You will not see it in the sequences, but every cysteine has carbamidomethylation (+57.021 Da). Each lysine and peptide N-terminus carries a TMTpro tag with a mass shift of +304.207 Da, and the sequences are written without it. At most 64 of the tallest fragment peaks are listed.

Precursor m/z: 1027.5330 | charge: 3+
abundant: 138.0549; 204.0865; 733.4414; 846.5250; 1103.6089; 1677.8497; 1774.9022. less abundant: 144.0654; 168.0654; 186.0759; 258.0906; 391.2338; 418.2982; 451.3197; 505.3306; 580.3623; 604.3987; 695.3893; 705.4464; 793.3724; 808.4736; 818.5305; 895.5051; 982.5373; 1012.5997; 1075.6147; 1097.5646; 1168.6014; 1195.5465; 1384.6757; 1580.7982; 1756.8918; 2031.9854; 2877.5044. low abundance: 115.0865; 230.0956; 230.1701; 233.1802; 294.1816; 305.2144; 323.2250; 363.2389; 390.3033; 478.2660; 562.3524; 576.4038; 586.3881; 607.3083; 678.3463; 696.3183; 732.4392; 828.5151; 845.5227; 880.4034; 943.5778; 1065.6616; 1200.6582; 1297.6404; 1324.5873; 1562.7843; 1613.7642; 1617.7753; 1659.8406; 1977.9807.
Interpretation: LSVEIPCPPPVSEADSSIDEK with O-linked sugar of composition HexNAc1 (+203.079 Da); the site is not settled, 0.90
Labelled peaks: [(138.0549, "HexNAc fragment"), (144.0654, "HexNAc fragment"), (168.0654, "HexNAc-2H2O"), (186.0759, "HexNAc-H2O"), (204.0865, "HexNAc"), (230.0956, "int. PC-CO"), (258.0906, "int. PC"), (294.1816, "int. PPV"), (305.2144, "tag ion"), (390.3033, "a(1)"), (391.2338, "int. PPPV"), (418.2982, "b(1)"), (451.3197, "y(1)"), (478.2660, "int. PPPVS"), (505.3306, "b(2)"), (562.3524, "y(2)-H2O"), (576.4038, "a(3)"), (580.3623, "y(2)"), (586.3881, "b(3)-H2O"), (604.3987, "b(3)"), (607.3083, "int. PPPVSE"), (695.3893, "y(3)"), (705.4464, "a(4)"), (733.4414, "b(4)"), (808.4736, "y(4)"), (818.5305, "a(5)"), (828.5151, "b(5)-H2O"), (846.5250, "b(5)"), (895.5051, "y(5)"), (943.5778, "b(6)"), (982.5373, "y(6)"), (1075.6147, "a(7)"), (1097.5646, "y(7)"), (1103.6089, "b(7)"), (1168.6014, "y(8)"), (1200.6582, "b(8)"), (1297.6404, "y(9)"), (1384.6757, "y(10)"), (1562.7843, "y(12)-H2O"), (1580.7982, "y(12)"), (1659.8406, "y(13)-H2O"), (1677.8497, "y(13)"), (1756.8918, "y(14)-H2O"), (1774.9022, "y(14)"), (2031.9854, "y(16)"), (2877.5044, "Y0")]

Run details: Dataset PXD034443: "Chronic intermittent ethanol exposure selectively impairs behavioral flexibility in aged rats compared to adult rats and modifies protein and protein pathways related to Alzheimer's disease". Sample: Rattus norvegicus. Recorded for this sample: material: hippocampus; time: aged (70 weeks old at start); tmt mix: ethanol gavage and water gavage rats; fraction: 21. The protease here was trypsin. Measurements were performed with Q Exactive HF as the instrument.